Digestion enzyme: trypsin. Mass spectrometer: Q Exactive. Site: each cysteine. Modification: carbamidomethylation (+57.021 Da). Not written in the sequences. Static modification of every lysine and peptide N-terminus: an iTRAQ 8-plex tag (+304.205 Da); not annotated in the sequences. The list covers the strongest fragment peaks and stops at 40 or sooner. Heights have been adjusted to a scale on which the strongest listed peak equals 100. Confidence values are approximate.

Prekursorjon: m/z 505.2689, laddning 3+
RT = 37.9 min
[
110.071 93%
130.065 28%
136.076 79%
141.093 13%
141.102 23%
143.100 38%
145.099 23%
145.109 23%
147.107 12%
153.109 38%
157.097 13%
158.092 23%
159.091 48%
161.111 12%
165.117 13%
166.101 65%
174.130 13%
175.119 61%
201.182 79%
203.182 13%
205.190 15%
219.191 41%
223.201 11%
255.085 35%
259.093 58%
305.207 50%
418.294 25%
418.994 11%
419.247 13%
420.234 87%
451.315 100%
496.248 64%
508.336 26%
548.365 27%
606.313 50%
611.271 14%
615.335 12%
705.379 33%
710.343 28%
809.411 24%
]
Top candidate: DWVVVDYGTR
Probability correct: 99%
Modifications: only the fixed ones
Elemental formula: C62[13C]7H104N17[15N]O20
Theoretical neutral mass: 1512.7879 Da
Precursor mass error: -2.0 ppm
Intensity explained: 39%
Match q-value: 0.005
Order not fixed by the main ion series: Y7-T9
Identified fragments: {"136.076": "imm Y", "158.092": "y1-NH3", "159.091": "imm W", "175.119": "y1", "305.207": "tag ion", "420.234": "b1", "496.248": "y4", "606.313": "b2", "611.271": "y5", "705.379": "b3", "710.343": "y6", "809.411": "y7"}